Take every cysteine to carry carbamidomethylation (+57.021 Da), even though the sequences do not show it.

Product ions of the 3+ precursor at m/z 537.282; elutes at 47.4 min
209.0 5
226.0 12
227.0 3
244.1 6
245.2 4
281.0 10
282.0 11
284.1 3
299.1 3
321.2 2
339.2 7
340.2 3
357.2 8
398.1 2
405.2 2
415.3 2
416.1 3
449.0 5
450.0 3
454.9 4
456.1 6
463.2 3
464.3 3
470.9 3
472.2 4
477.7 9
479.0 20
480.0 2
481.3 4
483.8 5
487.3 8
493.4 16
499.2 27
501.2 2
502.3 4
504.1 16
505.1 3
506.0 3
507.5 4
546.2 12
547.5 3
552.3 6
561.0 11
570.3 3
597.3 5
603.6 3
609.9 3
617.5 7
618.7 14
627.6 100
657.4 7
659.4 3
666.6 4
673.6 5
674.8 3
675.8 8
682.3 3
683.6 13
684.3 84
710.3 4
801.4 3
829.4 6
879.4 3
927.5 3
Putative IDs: {"DKIYYNRPGKQLD": 0.99}
PTMs: none; Cleavages seen: 7 of 12; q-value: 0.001; Protein: Sulfite reductase [NADPH] subunit beta (sir1, Q1K9C2); Location: 827-839; Taxon: Schizosaccharomyces pombe; Precursor neutral mass: 1608.824 Da; Stretches of unproven order: N6-R7, G9-D13
Annotation:
209.0 5 unassigned
226.0 12 b2-H2O
227.0 3 unassigned
244.1 6 b2
245.2 4 unassigned
281.0 10 y5²⁺
282.0 11 unassigned
284.1 3 unassigned
299.1 3 unassigned
321.2 2 unassigned
339.2 7 b3-H2O
340.2 3 unassigned
357.2 8 b3
398.1 2 unassigned
405.2 2 unassigned
415.3 2 unassigned
416.1 3 unassigned
449.0 5 unassigned
450.0 3 unassigned
454.9 4 unassigned
456.1 6 unassigned
463.2 3 unassigned
464.3 3 unassigned
470.9 3 unassigned
472.2 4 unassigned
477.7 9 b7²⁺
479.0 20 unassigned
480.0 2 unassigned
481.3 4 unassigned
483.8 5 unassigned
487.3 8 unassigned
493.4 16 unassigned
499.2 27 y12³⁺
501.2 2 unassigned
502.3 4 b4-H2O
504.1 16 unassigned
505.1 3 unassigned
506.0 3 unassigned
507.5 4 unassigned
546.2 12 y9²⁺
547.5 3 unassigned
552.3 6 unassigned
561.0 11 unassigned
570.3 3 unassigned
597.3 5 unassigned
603.6 3 unassigned
609.9 3 unassigned
617.5 7 unassigned
618.7 14 b10²⁺ or y10-H2O²⁺
627.6 100 y10²⁺
657.4 7 y6
659.4 3 unassigned
666.6 4 unassigned
673.6 5 unassigned
674.8 3 unassigned
675.8 8 unassigned
682.3 3 unassigned
683.6 13 unassigned
684.3 84 y11²⁺
710.3 4 unassigned
801.4 3 unassigned
829.4 6 unassigned
879.4 3 unassigned
927.5 3 y8

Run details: The sample derives from Schizosaccharomyces pombe OY26. Sample details: strain: oy26; material: whole cell lysate; extract: in-gel digest with GluC. enzyme=Glu-C. Spectra from LTQ Orbitrap Elite, fragmentation method CID. Fragment m/z values are accurate only to about 0.5.